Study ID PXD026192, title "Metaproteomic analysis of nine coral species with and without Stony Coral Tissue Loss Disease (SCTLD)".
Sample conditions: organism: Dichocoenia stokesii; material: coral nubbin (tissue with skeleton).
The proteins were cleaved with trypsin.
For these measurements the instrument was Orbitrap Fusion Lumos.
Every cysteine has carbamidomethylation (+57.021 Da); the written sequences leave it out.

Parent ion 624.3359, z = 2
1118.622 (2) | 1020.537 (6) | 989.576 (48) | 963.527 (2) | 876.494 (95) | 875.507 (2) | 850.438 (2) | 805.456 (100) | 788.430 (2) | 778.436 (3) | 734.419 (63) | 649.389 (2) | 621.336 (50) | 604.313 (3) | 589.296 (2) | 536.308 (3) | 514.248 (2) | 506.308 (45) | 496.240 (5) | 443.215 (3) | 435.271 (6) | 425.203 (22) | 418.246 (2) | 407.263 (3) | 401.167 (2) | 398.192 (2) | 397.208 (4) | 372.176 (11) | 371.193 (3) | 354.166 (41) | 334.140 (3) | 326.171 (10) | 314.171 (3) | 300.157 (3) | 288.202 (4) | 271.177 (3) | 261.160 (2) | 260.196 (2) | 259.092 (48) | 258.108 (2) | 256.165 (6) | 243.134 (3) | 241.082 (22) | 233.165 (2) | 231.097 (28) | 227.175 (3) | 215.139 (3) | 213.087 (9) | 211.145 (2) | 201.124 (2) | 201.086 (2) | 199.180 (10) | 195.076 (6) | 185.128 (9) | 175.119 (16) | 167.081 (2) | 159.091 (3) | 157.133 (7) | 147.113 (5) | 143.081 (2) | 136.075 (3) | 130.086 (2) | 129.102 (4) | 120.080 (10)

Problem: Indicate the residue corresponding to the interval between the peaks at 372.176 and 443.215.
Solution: The gap equals 71.039 and corresponds to alanine (A), which has a residue mass of 71.037.

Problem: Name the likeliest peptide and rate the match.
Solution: EELAALDAFLR
Match probability: 99%
Other candidates: none

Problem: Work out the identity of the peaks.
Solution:
| m/z | ion |
|---|---|
| 175.119 | y1 |
| 288.202 | y2 |
| 435.271 | y3 |
| 506.308 | y4 |
| 621.336 | y5 |
| 734.419 | y6 |
| 805.456 | y7 |
| 876.494 | y8 |
| 989.576 | y9 |
| 1118.622 | y10 |
| 259.092 | b2 |
| 372.176 | b3 |
| 443.215 | b4 |
| 514.248 | b5 |
| 271.177 | y2-NH3 |
| 418.246 | y3-NH3 |
| 604.313 | y5-NH3 |
| 788.430 | y7-NH3 |
| 241.082 | b2-H2O |
| 354.166 | b3-H2O |
| 425.203 | b4-H2O |
| 496.240 | b5-H2O |
| 231.097 | a2 |
| 143.081 | AA internal |
| 157.133 | LA-CO internal |
| 185.128 | LA internal |
| 215.139 | EL-CO internal |
| 233.165 | FL-CO internal |
| 243.134 | EL internal |
| 256.165 | LAA internal |
| 261.160 | FL internal |
| 300.157 | ALD internal |
| 314.171 | ELA internal |
| 334.140 | DAF internal |
| 371.193 | AALD internal |
| 120.080 | immonium F |

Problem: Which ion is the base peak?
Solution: The ion at m/z 805.456 is y7, corresponding to the last 7 residues (ALDAFLR), charge 1+.

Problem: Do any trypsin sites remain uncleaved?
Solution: None.